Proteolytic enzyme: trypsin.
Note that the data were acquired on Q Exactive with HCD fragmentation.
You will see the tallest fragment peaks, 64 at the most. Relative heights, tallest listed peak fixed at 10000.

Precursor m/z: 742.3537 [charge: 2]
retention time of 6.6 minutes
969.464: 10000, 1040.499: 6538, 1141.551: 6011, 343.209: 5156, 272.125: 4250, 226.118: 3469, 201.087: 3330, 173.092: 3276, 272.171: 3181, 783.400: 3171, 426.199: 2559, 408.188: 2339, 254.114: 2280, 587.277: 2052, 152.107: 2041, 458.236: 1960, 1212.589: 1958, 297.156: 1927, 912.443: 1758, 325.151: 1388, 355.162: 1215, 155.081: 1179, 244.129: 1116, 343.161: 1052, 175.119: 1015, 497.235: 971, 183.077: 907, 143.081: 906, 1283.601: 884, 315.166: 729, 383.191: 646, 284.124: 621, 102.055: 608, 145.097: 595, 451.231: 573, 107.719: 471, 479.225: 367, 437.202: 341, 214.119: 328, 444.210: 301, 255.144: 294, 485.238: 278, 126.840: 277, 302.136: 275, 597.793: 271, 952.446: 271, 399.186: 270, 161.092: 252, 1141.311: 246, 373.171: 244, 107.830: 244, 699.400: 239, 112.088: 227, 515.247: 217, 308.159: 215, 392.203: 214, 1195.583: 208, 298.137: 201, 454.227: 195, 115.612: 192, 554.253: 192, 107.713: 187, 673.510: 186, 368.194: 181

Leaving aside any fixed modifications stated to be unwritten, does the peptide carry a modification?
Yes, the peptide bears crotonylation on K9.

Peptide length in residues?
14 residues long.

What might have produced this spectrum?
EAAATAGEK(cr)EDAPR
P(correct): 0.99
Alternative assignments: none in contention

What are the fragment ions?
175.12: y1; 272.17: y2; 343.21: y3; 458.24: y4; 587.28: y5; 783.40: y6; 912.44: y7; 969.46: y8; 485.24: y8 2+; 1040.50: y9; 1141.55: y10; 1212.59: y11; 201.09: b2; 272.13: b3; 343.16: b4; 444.21: b5; 515.25: b6; 255.14: y2-NH3; 952.45: y8-NH3; 597.79: y11-H2O 2+; 183.08: b2-H2O; 254.11: b3-H2O; 325.15: b4-H2O; 426.20: b5-H2O; 497.24: b6-H2O; 554.25: b7-H2O; 102.06: a1; 173.09: a2; 244.13: a3; 315.17: a4; 143.08: int(AA); 214.12: int(AAA); 284.12: int(DAP); 383.19: int(GEK(cr)); 454.23: int(AGEK(cr)); 112.09: immonium R-NH3

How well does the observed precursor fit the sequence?
Error in ppm: -1.5 (calculated m/z 742.3548).

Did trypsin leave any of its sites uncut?
No missed cleavages.

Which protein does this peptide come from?
RNA chaperone ProQ (proQ, P45577), residues 123 to 136.

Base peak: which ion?
Identity of m/z 969.464: y8 - the last 8 residues (GEKEDAPR), charge 1+.